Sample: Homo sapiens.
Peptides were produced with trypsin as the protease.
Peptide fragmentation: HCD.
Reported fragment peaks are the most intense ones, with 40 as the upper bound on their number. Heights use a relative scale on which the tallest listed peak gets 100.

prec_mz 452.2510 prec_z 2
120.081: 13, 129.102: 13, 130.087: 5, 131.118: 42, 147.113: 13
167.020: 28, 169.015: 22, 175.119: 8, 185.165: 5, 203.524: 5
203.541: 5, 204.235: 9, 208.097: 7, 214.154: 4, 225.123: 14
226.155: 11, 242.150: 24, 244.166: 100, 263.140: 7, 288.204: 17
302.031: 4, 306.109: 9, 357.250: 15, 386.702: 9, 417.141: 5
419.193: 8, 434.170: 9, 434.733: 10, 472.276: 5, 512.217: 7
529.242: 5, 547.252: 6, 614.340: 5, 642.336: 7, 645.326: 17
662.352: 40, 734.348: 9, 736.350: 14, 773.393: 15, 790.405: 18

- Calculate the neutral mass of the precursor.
  (m/z − 1.00728) × 2 = 902.487 Da.

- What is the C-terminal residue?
  Lysine (K)

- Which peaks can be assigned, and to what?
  [(147.113, "y1"), (244.166, "y2"), (357.250, "y3"), (472.276, "y4"), (662.352, "y5"), (790.405, "y6"), (242.150, "b2"), (547.252, "b4"), (129.102, "y1-H2O"), (130.087, "y1-NH3"), (226.155, "y2-H2O"), (645.326, "y5-NH3"), (386.702, "y6-H2O²⁺"), (225.123, "b2-NH3"), (529.242, "b4-H2O"), (214.154, "a2"), (306.109, "internal-W(+3.99)D"), (419.193, "internal-W(+3.99)DI"), (434.170, "internal-QW(+3.99)D")]

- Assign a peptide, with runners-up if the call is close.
  LQW(+3.99)DIPK
Probability correct: 90%

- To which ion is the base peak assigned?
  At m/z 244.166: y2, corresponding to the last 2 residues (PK), charge 1+.

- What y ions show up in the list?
  y1, y2, y3, y4, y5 and y6.